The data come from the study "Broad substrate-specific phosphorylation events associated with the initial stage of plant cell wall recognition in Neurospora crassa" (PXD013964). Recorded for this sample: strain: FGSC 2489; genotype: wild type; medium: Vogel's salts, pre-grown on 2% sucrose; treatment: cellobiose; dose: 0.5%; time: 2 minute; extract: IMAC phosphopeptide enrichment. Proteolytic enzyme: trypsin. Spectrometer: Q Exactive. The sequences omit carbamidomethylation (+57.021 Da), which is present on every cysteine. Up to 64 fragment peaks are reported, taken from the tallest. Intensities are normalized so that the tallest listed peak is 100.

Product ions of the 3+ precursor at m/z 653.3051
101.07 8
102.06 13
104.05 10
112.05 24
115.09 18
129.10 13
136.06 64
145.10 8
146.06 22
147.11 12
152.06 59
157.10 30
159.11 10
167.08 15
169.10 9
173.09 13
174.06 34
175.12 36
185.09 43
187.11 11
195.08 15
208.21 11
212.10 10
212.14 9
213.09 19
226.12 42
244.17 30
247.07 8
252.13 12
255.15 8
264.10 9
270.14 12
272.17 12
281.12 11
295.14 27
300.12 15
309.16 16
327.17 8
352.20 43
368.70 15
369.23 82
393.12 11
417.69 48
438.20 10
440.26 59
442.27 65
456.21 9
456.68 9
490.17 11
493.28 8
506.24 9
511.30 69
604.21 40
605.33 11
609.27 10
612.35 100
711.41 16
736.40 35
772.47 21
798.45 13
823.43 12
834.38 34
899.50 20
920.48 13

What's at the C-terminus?
Arginine, i.e. R.

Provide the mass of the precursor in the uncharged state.
1956.893 Da, calculated as (m/z − 1.00728) × 3.

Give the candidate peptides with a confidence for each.
NPS(+79.97)PQPQTETSVTAAPPR [95%]; or NPSPQPQT(+79.97)ETSVTAAPPR [5%]
Same sequence; the site is what is uncertain.

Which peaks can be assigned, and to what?
101.07 -> imm. Q, 102.06 -> imm. E, 175.12 -> y1+, 195.08 -> b2-NH3+, 212.10 -> b2+, 255.15 -> y2-NH3+, 272.17 -> y2+, 281.12 -> b3-H3PO4+, 309.16 -> PQT-H2O internal, 327.17 -> PQT internal, 352.20 -> y3-NH3+, 369.23 -> y3+, 393.12 -> S(+79.97)PQ internal, 440.26 -> y4+, 456.21 -> PQTE internal, 490.17 -> PS(+79.97)PQ internal, 506.24 -> b5-H3PO4+, 511.30 -> y5+, 604.21 -> b5+, 612.35 -> y6+, 711.41 -> y7+, 798.45 -> y8+, 899.50 -> y9+

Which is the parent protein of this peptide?
Wings apart-like protein C-terminal domain-containing protein (NCU01445, Q1K4R4), residues 226 to 243.

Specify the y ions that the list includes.
y1, y2, y3, y4, y5, y6, y7, y8 and y9.

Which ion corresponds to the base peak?
The ion y6+ gives the peak at m/z 612.35; it corresponds to the last 6 residues (TAAPPR), charge 1+.